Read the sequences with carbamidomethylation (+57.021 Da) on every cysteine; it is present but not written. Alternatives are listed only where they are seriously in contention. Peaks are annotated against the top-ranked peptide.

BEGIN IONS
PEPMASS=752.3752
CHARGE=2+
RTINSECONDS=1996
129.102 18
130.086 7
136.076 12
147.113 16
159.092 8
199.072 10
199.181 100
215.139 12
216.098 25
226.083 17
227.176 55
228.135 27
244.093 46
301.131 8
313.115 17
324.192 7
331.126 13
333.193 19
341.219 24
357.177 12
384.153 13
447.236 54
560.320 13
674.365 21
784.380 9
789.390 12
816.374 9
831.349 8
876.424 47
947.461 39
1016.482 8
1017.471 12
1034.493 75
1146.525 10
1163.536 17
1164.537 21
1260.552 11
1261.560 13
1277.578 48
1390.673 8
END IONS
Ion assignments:
y1 +K 147.113
y2 +W 333.193
y3 +N 447.236
y4 +I 560.320
y5 +N 674.365
y6 +D 789.390
y7 +S 876.424
y8 +A 947.461
y9 +S 1034.493
y10 +E 1163.536
y11 +N 1277.578
y12 +L 1390.673
b2 +IL 227.176
b3 +N 341.219
y1-H2O 129.102
y1-NH3 130.086
y9-H2O 1016.482
y9-NH3 1017.471
y11-NH3 1260.552
b3-NH3 324.192
a2 199.181
int NE-CO 216.098
int NE-H2O 226.083
int LN 228.135
int NE 244.093
int NW 301.131
int NES-H2O 313.115
int NES 331.126
int LNE 357.177
immonium W 159.092
y10 iso1 1164.537
y11-NH3 iso1 1261.560
Call: ILNESASDNINWK
Estimated confidence: very strong
Competing matches: -
PTMs: none | Molecular formula: C65H102N18O23 | Theoretical neutral mass: 1502.7365 Da | Bond coverage: 12 of 12 | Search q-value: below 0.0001

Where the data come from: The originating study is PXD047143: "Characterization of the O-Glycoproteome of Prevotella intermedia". Sample species: Prevotella intermedia ATCC 25611 = DSM 20706. The sample: strain: ATCC 25611. Digest: trypsin. Measured on Orbitrap Fusion Lumos.